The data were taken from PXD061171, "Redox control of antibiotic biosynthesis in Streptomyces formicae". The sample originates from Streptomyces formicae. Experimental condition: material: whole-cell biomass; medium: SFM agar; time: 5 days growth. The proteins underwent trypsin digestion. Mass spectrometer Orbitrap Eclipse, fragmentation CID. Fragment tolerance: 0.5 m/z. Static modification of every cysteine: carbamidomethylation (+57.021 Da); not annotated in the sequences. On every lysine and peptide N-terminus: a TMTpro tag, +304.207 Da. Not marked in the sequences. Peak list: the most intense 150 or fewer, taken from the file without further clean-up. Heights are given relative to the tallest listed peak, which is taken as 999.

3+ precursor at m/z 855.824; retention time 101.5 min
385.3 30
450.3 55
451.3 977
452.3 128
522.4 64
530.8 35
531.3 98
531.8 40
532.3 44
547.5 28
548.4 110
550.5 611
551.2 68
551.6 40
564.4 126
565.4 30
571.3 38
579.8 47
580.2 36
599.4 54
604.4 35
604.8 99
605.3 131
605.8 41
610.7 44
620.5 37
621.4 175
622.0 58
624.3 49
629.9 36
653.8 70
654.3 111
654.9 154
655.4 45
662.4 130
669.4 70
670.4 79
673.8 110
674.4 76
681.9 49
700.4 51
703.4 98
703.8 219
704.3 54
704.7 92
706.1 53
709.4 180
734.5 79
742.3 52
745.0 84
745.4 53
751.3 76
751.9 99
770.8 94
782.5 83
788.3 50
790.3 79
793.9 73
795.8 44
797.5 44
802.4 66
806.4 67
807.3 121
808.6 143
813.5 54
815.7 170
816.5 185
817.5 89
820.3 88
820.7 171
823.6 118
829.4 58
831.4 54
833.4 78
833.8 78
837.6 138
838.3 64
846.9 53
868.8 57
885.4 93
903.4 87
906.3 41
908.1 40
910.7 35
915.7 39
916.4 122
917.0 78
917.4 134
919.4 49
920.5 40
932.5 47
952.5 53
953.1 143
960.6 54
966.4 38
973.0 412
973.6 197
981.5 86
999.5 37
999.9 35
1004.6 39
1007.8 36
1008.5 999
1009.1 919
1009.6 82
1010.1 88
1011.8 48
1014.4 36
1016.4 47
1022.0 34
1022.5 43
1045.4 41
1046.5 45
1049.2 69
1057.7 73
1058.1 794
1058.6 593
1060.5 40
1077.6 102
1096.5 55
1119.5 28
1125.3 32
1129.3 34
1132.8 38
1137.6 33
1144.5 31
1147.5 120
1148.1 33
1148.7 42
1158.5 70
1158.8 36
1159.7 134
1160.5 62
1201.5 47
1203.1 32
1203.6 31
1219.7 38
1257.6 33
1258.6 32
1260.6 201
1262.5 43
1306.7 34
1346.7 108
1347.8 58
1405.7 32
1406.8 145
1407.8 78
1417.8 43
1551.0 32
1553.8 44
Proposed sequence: LDVAIGSTADVAADLDLAVK
Certainty: very high, 99%
Not ruled out: -
Mods: only the fixed ones
Elemental formula: C101[13C]14H195N23[15N]4O37
Theoretical neutral mass: 2564.4558 Da
Share of listed intensity explained: 35%
Bond coverage: 11 of 19
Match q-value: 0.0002
Protein match: Outer membrane stress sensor protease DegS (KY5_2774, A0A291Q840)
Residues: 957-976
Organism: Streptomyces formicae
Precursor neutral mass: 2564.450 Da
Residues the ladder does not order: L1-A4, G6-S7, T8-A9, D10-V11, D14-D16
Annotated peaks: 451.3: y1, 452.3: y1 13C, 550.5: y2, 621.4: y3, 673.8: b11 2+, 703.4: b4, 709.4: b12 2+, 734.5: y4, 745.0: b13 2+, 816.5: b5, 817.5: b5 13C, 916.4: b16 2+, 960.6: b7, 973.0: b17 2+, 1008.5: b18 2+, 1058.1: b19 2+, 1077.6: y7, 1132.8: b9, 1219.7: y9, 1346.7: b11, 1347.8: b11 13C, 1417.8: b12